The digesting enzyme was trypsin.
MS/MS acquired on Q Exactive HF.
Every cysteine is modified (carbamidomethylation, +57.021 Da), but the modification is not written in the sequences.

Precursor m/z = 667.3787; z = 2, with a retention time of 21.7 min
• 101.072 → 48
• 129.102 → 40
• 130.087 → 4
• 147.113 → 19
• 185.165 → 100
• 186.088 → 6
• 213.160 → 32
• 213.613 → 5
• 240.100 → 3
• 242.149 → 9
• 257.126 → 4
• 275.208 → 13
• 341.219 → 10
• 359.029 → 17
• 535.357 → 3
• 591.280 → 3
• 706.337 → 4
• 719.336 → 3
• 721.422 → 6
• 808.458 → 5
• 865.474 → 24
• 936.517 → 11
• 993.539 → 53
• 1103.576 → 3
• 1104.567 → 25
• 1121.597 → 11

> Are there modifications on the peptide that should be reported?
No modifications to list.

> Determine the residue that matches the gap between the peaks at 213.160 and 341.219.
The residue mass of glutamine (Q) is 128.059, which matches the gap of 128.059.

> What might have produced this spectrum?
VIQGAGSGEFLKK
Probability: 99%

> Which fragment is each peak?
147.113 = y1; 275.208 = y2; 535.357 = y4; 721.422 = y6; 808.458 = y7; 865.474 = y8; 936.517 = y9; 993.539 = y10; 1121.597 = y11; 213.160 = b2; 341.219 = b3; 129.102 = y1-H2O; 130.087 = y1-NH3; 1104.567 = y11-NH3; 185.165 = a2; 186.088 = QG internal; 242.149 = IQ internal; 257.126 = QGA internal; 101.072 = Q immonium

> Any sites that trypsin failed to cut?
The count is 1, after K12.